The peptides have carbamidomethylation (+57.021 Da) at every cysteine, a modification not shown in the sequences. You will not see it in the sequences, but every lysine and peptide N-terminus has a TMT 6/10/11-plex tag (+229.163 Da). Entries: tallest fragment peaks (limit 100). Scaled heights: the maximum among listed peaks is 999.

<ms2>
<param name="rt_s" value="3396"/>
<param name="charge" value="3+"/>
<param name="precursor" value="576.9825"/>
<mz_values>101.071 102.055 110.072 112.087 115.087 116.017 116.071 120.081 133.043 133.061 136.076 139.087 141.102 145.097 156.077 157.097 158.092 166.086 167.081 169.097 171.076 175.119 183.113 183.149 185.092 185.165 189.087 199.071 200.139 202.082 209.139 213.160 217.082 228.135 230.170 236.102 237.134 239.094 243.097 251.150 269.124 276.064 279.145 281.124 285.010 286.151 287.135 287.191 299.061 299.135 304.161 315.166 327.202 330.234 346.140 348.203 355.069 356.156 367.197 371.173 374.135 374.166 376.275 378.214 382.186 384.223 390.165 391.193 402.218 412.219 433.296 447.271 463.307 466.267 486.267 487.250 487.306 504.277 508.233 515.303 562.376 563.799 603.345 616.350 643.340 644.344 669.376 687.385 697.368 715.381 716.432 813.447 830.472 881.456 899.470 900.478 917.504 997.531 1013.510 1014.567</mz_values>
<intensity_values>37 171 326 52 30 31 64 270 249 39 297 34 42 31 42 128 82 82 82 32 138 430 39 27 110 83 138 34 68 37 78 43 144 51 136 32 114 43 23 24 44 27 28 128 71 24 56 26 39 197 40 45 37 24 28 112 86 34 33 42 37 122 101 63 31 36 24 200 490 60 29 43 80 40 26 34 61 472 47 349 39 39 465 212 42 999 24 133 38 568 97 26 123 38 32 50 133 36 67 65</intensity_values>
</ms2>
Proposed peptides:
#1 GDLEAPSNLVISER, 0.99
PTMs: only the fixed ones; Molecular formula: C71[13C]4H126N19[15N]O26; Calculated mass: 1727.9257 Da; Bond coverage: 13 of 13; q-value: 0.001; From protein: Collagen alpha-1(XII) chain (COL12A1, Q99715); Position in protein: 1383-1396; Taxon: Homo sapiens; Peptide ends: one end was not made by the enzyme
Fragment matches: 102.055 (immonium E); 112.087 (immonium R-NH3); 141.102 (AP-CO internal); 157.097 (PS-CO internal); 158.092 (y1-NH3); 167.081 (PS-H2O internal); 169.097 (AP internal); 175.119 (y1); 185.092 (PS internal); 185.165 (LV-CO internal); 189.087 (SE-CO internal); 199.071 (SE-H2O internal); 200.139 (NL-CO internal); 202.082 (SN internal); 213.160 (LV internal); 217.082 (SE internal); 228.135 (NL internal); 230.170 (intact tag); 281.124 (PSN-H2O internal); 286.151 (y2-H2O); 287.135 (y2-NH3); 287.191 (b1); 299.135 (PSN internal); 304.161 (y2); 315.166 (SNL internal); 327.202 (NLV internal); 374.166 (y3-NH3); 391.193 (y3); 402.218 (b2); 412.219 (PSNL internal); 486.267 (y4-H2O); 487.250 (y4-NH3); 487.306 (a3); 504.277 (y4); 515.303 (b3); 603.345 (y5); 616.350 (a4); 644.344 (b4); 687.385 (a5); 697.368 (b5-H2O); 715.381 (b5); 716.432 (y6); 813.447 (y7-NH3); 830.472 (y7); 881.456 (b7-H2O); 899.470 (b7); 900.478 (y8-NH3); 917.504 (y8); 997.531 (y9-NH3); 1013.510 (b8)

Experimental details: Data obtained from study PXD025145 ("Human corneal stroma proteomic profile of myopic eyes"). Organism: Homo sapiens. Protein digestion was performed with trypsin. Fragmentation by HCD; spectra measured on Q Exactive.